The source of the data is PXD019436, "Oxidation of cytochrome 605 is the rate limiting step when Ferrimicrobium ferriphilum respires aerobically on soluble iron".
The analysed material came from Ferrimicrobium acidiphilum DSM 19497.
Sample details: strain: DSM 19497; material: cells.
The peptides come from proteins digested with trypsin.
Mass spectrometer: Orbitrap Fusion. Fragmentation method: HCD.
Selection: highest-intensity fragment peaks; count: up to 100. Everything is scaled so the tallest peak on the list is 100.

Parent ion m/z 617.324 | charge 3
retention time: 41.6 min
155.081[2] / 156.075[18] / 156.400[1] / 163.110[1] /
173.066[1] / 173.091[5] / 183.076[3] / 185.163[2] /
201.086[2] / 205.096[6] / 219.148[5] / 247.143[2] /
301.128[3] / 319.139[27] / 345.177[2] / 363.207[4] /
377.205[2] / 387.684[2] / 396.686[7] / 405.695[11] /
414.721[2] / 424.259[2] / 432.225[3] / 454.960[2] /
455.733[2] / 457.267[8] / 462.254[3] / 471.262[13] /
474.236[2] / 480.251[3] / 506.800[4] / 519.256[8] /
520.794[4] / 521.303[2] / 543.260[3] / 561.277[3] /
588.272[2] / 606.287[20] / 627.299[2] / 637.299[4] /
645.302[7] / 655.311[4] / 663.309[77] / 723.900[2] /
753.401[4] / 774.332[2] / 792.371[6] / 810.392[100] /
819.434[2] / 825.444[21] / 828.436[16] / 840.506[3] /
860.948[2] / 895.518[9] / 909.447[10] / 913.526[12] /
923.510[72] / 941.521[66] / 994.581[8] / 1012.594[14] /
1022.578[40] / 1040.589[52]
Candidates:
1. EAGFRPLGLVFGSSIYH - near certain
Modifications: none | Theoretical neutral mass: 1848.9523 Da | Cleavages seen: 11 of 16 | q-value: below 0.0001 | Source protein: Heavy metal-binding domain-containing protein (FEAC_28580, A0A0D8FQK1) | Observed mass: 1848.950 Da | Specificity: one end was not made by the enzyme
Annotated peaks:
- y1+, 156.075
- y2+, 319.139
- y3+, 432.225
- y4+, 519.256
- y5+, 606.287
- y6+, 663.309
- y7++, 405.695
- y8+, 909.447
- y15++, 825.444
- b2+, 201.086
- b5+, 561.277
- b8+, 828.436
- b8++, 414.721
- b9+, 941.521
- b9++, 471.262
- b10+, 1040.589
- b10++, 520.794
- y2-H2O+, 301.128
- y5-H2O+, 588.272
- y6-H2O+, 645.302
- y7-H2O+, 792.371
- y7-H2O++, 396.686
- b2-H2O+, 183.076
- b7-H2O+, 753.401
- b7-H2O++, 377.205
- b9-H2O+, 923.510
- b9-H2O++, 462.254
- b10-H2O+, 1022.578
- a2+, 173.091
- a9+, 913.526
- a10+, 1012.594
- internal GF, 205.096
- internal VF-CO, 219.148
- internal VF, 247.143
- internal GSSI, 345.177